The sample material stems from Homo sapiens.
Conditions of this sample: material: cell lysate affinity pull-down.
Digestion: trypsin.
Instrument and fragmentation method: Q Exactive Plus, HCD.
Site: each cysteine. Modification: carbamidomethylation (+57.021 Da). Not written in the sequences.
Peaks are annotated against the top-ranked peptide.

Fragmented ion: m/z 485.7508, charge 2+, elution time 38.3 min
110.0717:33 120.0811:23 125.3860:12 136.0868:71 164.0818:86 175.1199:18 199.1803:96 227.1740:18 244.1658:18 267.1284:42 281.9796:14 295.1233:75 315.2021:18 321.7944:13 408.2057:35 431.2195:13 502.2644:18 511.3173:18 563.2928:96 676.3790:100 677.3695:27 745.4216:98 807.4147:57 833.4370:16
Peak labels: y1 +R at 175.1199, y5 at 563.2928, y6 +L at 676.3790, y7 +M at 807.4147, b1 +[Delta:H(2)C(2)]-H at 164.0818, b2 +M at 295.1233, b3 +L at 408.2057, a1 at 136.0868, a2 at 267.1284, imm(H) at 110.0717, imm(F) at 120.0811
Match: [Delta:H(2)C(2)]-HMLPSGFR [85%]
PTMs: an acetaldehyde adduct on the N-terminus
Calculated mass: 969.4855 Da
Matched intensity: 63%
Cleavages seen: 4 of 7
Protein: Large ribosomal subunit protein eL32 (RPL32, P62910)
Residues: 68-75
Taxon: Homo sapiens
Measured neutral mass: 969.487 Da